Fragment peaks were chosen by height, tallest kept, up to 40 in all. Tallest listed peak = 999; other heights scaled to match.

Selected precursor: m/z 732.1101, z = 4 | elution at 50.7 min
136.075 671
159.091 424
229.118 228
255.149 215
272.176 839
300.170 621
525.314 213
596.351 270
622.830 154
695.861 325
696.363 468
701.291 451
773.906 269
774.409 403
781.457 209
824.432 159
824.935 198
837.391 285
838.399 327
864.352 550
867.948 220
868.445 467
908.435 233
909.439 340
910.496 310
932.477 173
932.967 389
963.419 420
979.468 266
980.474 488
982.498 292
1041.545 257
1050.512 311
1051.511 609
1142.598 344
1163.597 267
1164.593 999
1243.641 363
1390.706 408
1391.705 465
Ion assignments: 525.314: y5, 596.351: y6, 781.457: y7, 910.496: y8, 1041.545: y9, 1142.598: y10, 1243.641: y11, 1390.706: y12, 695.861: y12^2, 773.906: y14^2, 824.432: y15^2, 867.948: y16^2, 932.477: y17^2, 701.291: b7, 864.352: b8, 963.419: b9, 229.118: int(VE), 136.075: imm Y, 159.091: imm W, 696.363: y12^2 13C, 774.409: y14^2 13C, 824.935: y15^2 13C, 1391.705: y12 13C
Peptide call: WGEAGAEYVVESTGVFTTMEK(cam)AGAHLK - 90%
Modifications: carbamidomethylation on K21
Chemical formula: C130H197N33O42S
Monoisotopic mass: 2924.4015 Da
Mass error: +3.4 ppm
Explained intensity: 52%
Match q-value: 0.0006
Neutral mass: 2924.411 Da
Order not shown by the fragments: W1-E7, G14-V15, G23-K27

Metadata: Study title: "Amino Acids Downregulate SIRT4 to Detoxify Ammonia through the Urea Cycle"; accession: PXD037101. The sample originates from Mus musculus. Experimental condition: material: liver; extract: carbamyl-lysine peptide immunoenrichment. Protein cleavage by trypsin. Tandem mass spectra were obtained on Orbitrap Fusion Lumos by means of HCD fragmentation.